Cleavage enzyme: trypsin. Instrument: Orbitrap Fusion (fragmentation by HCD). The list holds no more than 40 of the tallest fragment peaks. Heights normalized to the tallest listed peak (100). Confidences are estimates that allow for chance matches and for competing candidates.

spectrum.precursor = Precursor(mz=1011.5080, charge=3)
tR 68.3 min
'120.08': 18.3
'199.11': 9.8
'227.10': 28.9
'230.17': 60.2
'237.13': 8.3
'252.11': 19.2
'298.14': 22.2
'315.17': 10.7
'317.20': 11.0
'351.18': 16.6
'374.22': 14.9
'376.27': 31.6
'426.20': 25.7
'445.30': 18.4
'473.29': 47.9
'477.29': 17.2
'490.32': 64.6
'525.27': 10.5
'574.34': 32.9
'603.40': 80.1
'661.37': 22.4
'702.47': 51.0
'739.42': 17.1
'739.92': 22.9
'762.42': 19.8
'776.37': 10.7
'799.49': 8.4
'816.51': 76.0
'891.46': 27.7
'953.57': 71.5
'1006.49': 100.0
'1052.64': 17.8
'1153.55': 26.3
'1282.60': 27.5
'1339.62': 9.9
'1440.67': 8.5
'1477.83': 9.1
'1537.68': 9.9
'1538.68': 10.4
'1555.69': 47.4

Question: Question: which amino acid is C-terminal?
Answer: It is lysine (K).

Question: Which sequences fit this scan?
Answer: [TMT6plex]-SGVTSTEDFEGTDPEAQVHNVINK[TMT6plex] (99%)

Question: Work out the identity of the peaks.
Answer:
- 376.27: y1
- 490.32: y2
- 603.40: y3
- 702.47: y4
- 816.51: y5
- 953.57: y6
- 477.29: y6^2+
- 1052.64: y7
- 1477.83: y11
- 739.42: y11^2+
- 317.20: b1
- 374.22: b2
- 473.29: b3
- 574.34: b4
- 661.37: b5
- 762.42: b6
- 891.46: b7
- 1006.49: b8
- 1153.55: b9
- 1282.60: b10
- 1339.62: b11
- 1440.67: b12
- 1555.69: b13
- 799.49: y5-NH3
- 1537.68: b13-H2O
- 445.30: a3
- 199.11: internal PE-CO
- 227.10: internal PE
- 237.13: internal VH
- 252.11: internal HN
- 298.14: internal PEA
- 351.18: internal VHN
- 426.20: internal PEAQ
- 525.27: internal PEAQV
- 120.08: immonium F
- 230.17: intact tag
- 739.92: y11^2+ iso1
- 1538.68: b13-H2O iso1

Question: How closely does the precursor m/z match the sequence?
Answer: Calculated m/z: 1011.5119; error: -3.9 ppm.

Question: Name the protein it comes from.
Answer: WD repeat domain 62, isoform G (Wdr62, M9PB01), residues 2274 to 2297; the same sequence is also encoded elsewhere (other genes: 1).

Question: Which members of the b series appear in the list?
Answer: b1, b2, b3, b4, b5, b6, b7, b8, b9, b10, b11, b12 and b13.